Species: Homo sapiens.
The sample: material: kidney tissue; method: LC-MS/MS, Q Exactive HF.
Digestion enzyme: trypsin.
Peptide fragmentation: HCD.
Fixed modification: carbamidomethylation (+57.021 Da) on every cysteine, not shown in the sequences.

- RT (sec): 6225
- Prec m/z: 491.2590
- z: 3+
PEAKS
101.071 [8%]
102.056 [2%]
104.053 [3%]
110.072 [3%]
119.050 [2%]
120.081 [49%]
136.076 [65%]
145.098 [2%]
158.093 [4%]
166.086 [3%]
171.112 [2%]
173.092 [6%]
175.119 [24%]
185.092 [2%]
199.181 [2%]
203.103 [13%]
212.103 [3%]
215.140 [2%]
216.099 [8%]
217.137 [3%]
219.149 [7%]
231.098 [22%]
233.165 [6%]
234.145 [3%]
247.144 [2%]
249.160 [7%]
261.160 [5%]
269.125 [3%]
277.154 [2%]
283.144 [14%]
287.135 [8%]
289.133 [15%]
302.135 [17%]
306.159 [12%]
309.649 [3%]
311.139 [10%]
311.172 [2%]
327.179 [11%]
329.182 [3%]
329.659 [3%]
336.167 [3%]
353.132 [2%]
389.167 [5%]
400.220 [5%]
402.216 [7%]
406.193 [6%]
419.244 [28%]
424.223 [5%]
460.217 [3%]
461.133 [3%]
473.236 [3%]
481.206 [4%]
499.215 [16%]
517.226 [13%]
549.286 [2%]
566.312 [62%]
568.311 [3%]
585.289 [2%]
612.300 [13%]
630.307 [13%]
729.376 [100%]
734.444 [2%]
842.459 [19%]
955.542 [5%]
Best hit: TEASQLLYFLMR - secure, 99%
Theoretical neutral mass: 1470.7541 Da
Mass error: +0.7 ppm
Explained intensity: 87%
Cleavages seen: 10 of 11
Source protein: Dedicator of cytokinesis protein 9 (DOCK9, Q9BZ29)
Residues: 1495-1506
Protein's organism: Homo sapiens
Marked peaks:
175.119	y1
306.159	y2
419.244	y3
566.312	y4
729.376	y5
842.459	y6
955.542	y7
231.098	b2
302.135	b3
389.167	b4
517.226	b5
630.307	b6
158.093	y1-NH3
289.133	y2-NH3
402.216	y3-NH3
549.286	y4-NH3
499.215	b5-H2O
612.300	b6-H2O
203.103	a2
216.099	internal SQ
233.165	internal FL-CO
249.160	internal LY-CO
261.160	internal FL
269.125	internal ASQ-H2O
277.154	internal LY
283.144	internal YF-CO
287.135	internal ASQ
311.139	internal YF
311.172	internal SQL-H2O
329.182	internal SQL
400.220	internal ASQL
424.223	internal LYF
101.071	imm Q
102.056	imm E
104.053	imm M
120.081	imm F
136.076	imm Y